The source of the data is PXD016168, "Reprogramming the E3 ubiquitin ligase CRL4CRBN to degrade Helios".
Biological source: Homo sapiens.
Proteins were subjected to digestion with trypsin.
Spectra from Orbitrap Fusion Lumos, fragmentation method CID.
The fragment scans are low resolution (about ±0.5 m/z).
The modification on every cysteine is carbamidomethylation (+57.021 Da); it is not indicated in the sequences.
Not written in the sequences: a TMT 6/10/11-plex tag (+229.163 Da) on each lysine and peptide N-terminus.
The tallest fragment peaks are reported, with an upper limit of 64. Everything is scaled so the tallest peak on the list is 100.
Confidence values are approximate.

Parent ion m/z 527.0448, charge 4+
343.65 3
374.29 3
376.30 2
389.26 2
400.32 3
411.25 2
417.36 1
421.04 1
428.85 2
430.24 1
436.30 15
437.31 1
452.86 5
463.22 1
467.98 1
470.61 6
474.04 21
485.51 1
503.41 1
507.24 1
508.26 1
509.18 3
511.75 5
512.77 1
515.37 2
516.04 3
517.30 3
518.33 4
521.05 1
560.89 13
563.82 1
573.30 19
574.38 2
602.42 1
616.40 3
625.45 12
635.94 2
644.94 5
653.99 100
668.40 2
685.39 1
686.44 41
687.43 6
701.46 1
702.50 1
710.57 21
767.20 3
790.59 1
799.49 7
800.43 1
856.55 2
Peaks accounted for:
389.26,y(3) +LTR
452.86,y(7)²⁺
517.30,y(8)²⁺ +E
560.89,y(9)²⁺ +S
625.45,y(10)²⁺ +E
653.99,y(11)²⁺ +G
436.30,y(11)³⁺
710.57,y(12)²⁺ +L
474.04,y(12)³⁺
573.30,b(3) +LTE
686.44,b(4) +L
799.49,b(5) +L
616.40,y(10)-H2O²⁺
668.40,b(4)-H2O
574.38,b(3) isotope
687.43,b(4) isotope
800.43,b(5) isotope
Sequence: LTELLGESEHQLHLTR, very high, 99%
Monoisotopic mass: 2104.1480 Da | Explained intensity: 80% | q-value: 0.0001 | Protein's organism: Homo sapiens | Precursor neutral mass: 2104.150 Da